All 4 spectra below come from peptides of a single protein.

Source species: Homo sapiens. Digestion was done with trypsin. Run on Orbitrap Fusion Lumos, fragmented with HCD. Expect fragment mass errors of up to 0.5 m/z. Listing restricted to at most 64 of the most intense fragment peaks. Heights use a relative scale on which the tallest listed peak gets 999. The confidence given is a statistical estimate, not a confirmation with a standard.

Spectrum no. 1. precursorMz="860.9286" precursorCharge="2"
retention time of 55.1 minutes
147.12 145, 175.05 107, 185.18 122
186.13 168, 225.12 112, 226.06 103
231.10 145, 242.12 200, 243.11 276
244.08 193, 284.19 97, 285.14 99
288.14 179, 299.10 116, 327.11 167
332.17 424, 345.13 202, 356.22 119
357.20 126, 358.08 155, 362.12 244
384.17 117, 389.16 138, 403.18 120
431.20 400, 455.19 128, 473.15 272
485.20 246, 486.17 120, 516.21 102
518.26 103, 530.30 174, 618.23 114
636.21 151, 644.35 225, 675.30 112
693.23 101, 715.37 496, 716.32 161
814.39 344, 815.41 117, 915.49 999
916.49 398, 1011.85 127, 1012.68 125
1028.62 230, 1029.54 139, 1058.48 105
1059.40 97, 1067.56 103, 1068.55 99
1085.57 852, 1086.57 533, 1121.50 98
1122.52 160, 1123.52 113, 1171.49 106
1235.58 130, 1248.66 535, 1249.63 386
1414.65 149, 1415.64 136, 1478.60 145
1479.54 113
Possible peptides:
1. DDGGQYGITVANVVGQK: very strong, 99%
Assignments: y1 at 147.12, b2 at 231.10, b3 at 288.14, b4-H2O at 327.11, y3 at 332.17, b4 at 345.13, y4 at 431.20, b5-H2O at 455.19, b5 at 473.15, y5 at 530.30, b6-H2O at 618.23, b6 at 636.21, y6 at 644.35, b7-H2O at 675.30, b7 at 693.23, y7 at 715.37, y7 isotope at 716.32, y8 at 814.39, y8 isotope at 815.41, y9 at 915.49, y9 isotope at 916.49, y10 at 1028.62, y10 isotope at 1029.54, y11-H2O at 1067.56, y11 at 1085.57, y11 isotope at 1086.57, y12 at 1248.66, y12 isotope at 1249.63

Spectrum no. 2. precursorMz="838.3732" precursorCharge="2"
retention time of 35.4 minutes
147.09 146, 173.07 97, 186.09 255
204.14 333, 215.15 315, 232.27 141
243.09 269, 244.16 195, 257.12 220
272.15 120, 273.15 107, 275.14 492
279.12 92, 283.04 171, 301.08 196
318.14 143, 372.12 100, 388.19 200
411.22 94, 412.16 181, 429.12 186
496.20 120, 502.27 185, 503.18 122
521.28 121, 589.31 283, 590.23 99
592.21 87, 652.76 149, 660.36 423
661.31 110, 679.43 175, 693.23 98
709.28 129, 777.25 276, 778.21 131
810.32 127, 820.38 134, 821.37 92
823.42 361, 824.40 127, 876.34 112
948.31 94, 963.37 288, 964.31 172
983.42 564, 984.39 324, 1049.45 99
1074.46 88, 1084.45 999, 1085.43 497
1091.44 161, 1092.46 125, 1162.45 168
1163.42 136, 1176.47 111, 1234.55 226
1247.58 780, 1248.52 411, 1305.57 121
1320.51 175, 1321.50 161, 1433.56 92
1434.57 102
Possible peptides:
1. GDAGQYTC[+57.0215]YASNIAGK: very strong, 99%
Assignments: y1 at 147.09, b2 at 173.07, y2-H2O at 186.09, y2 at 204.14, y3-H2O at 257.12, y3 at 275.14, b4-H2O at 283.04, b4 at 301.08, y4 at 388.19, b5-H2O at 411.22, b5-NH3 at 412.16, b5 at 429.12, y5 at 502.27, y6 at 589.31, y6 isotope at 590.23, b6 at 592.21, y7 at 660.36, y7 isotope at 661.31, b7 at 693.23, y8 at 823.42, y8 isotope at 824.40, y9 at 983.42, y9 isotope at 984.39, y10 at 1084.45, y10 isotope at 1085.43, y11 at 1247.58, y11 isotope at 1248.52

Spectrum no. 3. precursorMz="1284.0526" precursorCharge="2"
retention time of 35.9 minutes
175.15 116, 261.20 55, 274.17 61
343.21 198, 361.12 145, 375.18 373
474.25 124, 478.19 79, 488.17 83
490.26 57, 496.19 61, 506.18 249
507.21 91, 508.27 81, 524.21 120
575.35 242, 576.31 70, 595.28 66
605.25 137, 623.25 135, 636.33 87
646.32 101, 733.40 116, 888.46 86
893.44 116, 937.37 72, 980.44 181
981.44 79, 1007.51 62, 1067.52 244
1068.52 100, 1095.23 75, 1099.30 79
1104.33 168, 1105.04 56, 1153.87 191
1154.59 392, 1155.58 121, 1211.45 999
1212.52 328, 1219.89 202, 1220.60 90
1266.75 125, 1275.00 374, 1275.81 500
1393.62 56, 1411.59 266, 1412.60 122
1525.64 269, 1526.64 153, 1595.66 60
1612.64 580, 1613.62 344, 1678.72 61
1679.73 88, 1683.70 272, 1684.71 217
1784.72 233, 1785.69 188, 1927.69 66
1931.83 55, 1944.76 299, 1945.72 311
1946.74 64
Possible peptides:
1. DSGTYVC[+57.0215]TASNEAGSSSC[+57.0215]SATVTVR: very strong, 99%
Assignments: y1 at 175.15, y2 at 274.17, b4-H2O at 343.21, b4 at 361.12, y3 at 375.18, y4 at 474.25, a5 at 496.19, b5-H2O at 506.18, b5-H2O isotope at 507.21, b5 at 524.21, y5 at 575.35, y5 isotope at 576.31, a6 at 595.28, b6-H2O at 605.25, b6 at 623.25, y6 at 646.32, y7 at 733.40, y8 at 893.44, b9-H2O at 937.37, y9 at 980.44, y9 isotope at 981.44, y10 at 1067.52, y10 isotope at 1068.52, y11 or y22^2+ at 1154.59, y12 at 1211.45, y12 isotope at 1212.52, parent-H2O^2+ at 1275.00, parent-NH3^2+ at 1275.81, y14-H2O at 1393.62, y14 at 1411.59, y14 isotope at 1412.60, y15 at 1525.64, y15 isotope at 1526.64, y16-NH3 at 1595.66, y16 at 1612.64, y16 isotope at 1613.62, y17 at 1683.70, y17 isotope at 1684.71, y18 at 1784.72, y18 isotope at 1785.69, y19-NH3 at 1927.69, y19 at 1944.76, y19 isotope at 1945.72

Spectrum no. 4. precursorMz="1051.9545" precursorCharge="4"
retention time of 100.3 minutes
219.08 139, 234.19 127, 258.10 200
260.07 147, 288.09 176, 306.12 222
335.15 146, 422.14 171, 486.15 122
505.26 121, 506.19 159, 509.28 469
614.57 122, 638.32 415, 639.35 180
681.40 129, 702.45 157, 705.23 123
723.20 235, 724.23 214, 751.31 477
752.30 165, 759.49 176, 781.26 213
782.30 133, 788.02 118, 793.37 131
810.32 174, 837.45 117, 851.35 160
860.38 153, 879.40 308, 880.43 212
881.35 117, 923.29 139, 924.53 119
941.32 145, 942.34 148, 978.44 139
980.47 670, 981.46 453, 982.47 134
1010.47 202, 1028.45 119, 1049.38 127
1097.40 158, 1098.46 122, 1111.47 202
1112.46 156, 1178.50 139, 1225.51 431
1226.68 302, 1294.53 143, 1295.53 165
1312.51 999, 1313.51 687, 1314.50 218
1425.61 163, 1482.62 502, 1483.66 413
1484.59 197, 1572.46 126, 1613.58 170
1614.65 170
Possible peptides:
1. FASMSAQSMSSMQESFVEMSSSSFMGISNMTQLESSTSK: very strong, 99%
Assignments: b2 at 219.08, y2 at 234.19, b3-H2O at 288.09, b3 at 306.12, y3 at 335.15, y4 at 422.14, b5-H2O at 506.19, y5 at 509.28, y6 at 638.32, y6 isotope at 639.35, b7-H2O at 705.23, b7 at 723.20, y7 at 751.31, y7 isotope at 752.30, b8 at 810.32, y8 at 879.40, y8 isotope at 880.43, b9-H2O at 923.29, b9 at 941.32, y9 at 980.47, y9 isotope at 981.46, b10 at 1028.45, b19^2+ at 1049.38, b11-H2O at 1097.40, b11-H2O isotope at 1098.46, y10 at 1111.47, y10 isotope at 1112.46, y11 at 1225.51, y11 isotope at 1226.68, y12-H2O at 1294.53, y12-NH3 at 1295.53, y12 at 1312.51, y12 isotope at 1313.51, y13 at 1425.61, y14 at 1482.62, y14 isotope at 1483.66, b15-H2O at 1572.46, y15 or b30^2+ at 1613.58

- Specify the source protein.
  Titin (TTN, Q8WZ42).